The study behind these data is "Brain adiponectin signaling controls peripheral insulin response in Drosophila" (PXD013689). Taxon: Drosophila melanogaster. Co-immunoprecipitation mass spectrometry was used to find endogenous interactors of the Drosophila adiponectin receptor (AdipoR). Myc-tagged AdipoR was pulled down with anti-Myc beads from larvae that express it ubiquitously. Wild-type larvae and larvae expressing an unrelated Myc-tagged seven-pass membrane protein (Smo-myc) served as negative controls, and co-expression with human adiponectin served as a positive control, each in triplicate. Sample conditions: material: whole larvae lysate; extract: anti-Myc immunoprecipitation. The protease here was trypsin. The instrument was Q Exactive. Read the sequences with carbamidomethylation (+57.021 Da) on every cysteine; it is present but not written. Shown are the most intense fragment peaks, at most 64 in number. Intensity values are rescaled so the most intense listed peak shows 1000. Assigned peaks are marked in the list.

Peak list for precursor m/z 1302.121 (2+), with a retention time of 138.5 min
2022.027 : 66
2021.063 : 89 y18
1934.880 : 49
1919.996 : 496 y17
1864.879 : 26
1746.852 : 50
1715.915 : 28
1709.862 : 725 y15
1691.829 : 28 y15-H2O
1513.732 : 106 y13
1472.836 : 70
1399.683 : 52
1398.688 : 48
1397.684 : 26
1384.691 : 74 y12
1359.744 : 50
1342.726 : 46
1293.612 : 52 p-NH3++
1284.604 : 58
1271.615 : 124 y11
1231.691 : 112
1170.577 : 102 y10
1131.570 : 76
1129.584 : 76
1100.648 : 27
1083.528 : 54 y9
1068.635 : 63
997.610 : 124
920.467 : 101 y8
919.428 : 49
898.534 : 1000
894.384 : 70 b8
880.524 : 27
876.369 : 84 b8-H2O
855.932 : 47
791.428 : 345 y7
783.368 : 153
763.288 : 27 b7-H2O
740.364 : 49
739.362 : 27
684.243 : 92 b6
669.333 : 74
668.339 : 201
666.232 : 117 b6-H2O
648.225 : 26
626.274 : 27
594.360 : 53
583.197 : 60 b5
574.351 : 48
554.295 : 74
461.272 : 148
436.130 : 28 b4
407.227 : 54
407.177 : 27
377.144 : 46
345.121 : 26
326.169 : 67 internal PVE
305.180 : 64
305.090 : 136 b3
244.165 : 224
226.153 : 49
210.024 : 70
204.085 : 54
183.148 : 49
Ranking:
1. SGCMFTPIPVELTSYEPETFGLK (confidence 99%)
PTMs: only the fixed ones | Formula: C118H179N25O37S2 | Theoretical neutral mass: 2602.2335 Da | Share of listed intensity explained: 44% | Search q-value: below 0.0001 | Protein: Eukaryotic translation initiation factor 3 subunit F-1 (eIF3f1, Q9VN50) | Location: 144-166 | Measured neutral mass: 2602.227 Da | Order taken from the database: S1-C3, P7-I8, P9-V10, P17-K23
Apparently also in the isolation window: IVSLFAEQNELQYAVPGGLIGVGTK (2+, m/z 1302.21): y3 305.180, y5 461.272, y6 574.351, y10 898.534, y12 1068.635, b10 1131.570, y13 1231.691, y15 1472.836, y17 1715.915